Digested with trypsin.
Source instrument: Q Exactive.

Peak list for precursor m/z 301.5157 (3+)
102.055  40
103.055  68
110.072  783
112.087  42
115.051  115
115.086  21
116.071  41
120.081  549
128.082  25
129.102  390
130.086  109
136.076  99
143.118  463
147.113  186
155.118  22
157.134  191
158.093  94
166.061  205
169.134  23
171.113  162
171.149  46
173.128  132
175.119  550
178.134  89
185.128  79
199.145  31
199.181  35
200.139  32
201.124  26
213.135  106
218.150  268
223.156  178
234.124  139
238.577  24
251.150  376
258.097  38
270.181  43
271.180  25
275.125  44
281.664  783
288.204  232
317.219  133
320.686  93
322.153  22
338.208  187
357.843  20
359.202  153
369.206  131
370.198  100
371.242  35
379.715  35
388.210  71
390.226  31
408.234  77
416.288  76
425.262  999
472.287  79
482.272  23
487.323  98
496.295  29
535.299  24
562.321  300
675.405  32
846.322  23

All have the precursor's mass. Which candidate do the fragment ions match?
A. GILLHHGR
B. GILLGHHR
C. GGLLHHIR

C fits best. The b and y ion matches total 3 for A, 2 for B and 9 for C.

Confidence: 99%
Peak labels: y3 = 425.262 | imm. H = 110.072 | y4(2+) = 281.664 | y1 = 175.119 | GL-CO internal = 143.118 | LH internal = 251.150 | y4 = 562.321 | y2 = 288.204 | y5(2+) = 338.208 | LH-CO internal = 223.156 | GL internal = 171.113 | b2 = 115.051 | y3(2+) = 213.135 | y1-NH3 = 158.093 | y3-NH3 = 408.234 | LHH internal = 388.210 | HH internal = 275.125 | imm. R-NH3 = 112.087 | a3 = 200.139 | y5 = 675.405 | y2-NH3 = 271.180